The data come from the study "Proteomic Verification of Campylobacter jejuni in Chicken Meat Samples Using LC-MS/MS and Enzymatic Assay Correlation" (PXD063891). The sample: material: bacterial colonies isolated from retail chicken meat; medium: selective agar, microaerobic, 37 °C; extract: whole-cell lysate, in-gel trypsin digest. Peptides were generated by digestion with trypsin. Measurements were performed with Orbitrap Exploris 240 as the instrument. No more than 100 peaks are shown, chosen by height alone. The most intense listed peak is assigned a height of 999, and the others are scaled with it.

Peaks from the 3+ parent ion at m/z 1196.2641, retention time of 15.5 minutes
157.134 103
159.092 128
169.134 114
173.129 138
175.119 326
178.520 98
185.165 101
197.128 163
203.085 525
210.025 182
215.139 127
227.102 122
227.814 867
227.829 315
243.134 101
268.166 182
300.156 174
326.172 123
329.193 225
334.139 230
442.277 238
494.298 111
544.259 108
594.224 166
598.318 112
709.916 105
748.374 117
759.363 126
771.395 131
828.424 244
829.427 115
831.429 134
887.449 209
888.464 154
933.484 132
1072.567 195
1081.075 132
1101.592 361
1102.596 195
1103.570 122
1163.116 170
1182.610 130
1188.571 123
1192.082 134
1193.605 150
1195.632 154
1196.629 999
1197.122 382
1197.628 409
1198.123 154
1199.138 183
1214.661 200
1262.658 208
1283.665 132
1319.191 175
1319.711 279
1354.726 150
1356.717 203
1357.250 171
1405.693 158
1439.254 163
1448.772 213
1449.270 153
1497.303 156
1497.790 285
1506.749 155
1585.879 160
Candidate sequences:
1) FGEMEVWALEAYGAAYTLQELLTIKSDDIPGR - 0.90
Modified residues: none; Molecular formula: C163H248N38O51S; Theoretical neutral mass: 3585.7701 Da; Mass error: +0.1 ppm; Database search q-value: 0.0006; Residues the ladder does not order: F1-E3, M4-E5, V6-W7, E10-Y12, G13-L21, T23-I24, S26-D28, P30-G31
Peak annotations:
- W immonium, 159.092
- y(1), 175.119
- internal IPG, 268.166
- internal DIP, 326.172
- y(3), 329.193
- b(3), 334.139
- y(4), 442.277
- b(5), 594.224
- y(7), 759.363
- y(8), 887.449
- y(20)-NH3++, 1072.567
- y(20)++, 1081.075
- y(10), 1101.592
- y(10) isotope, 1102.596
- y(11), 1214.661
- y(23)++, 1262.658
- y(24)++, 1319.191
- y(25)++, 1354.726
- b(25)-H2O++, 1405.693
- y(26)-NH3++, 1439.254
- y(27)++, 1497.303
- b(27)-H2O++, 1506.749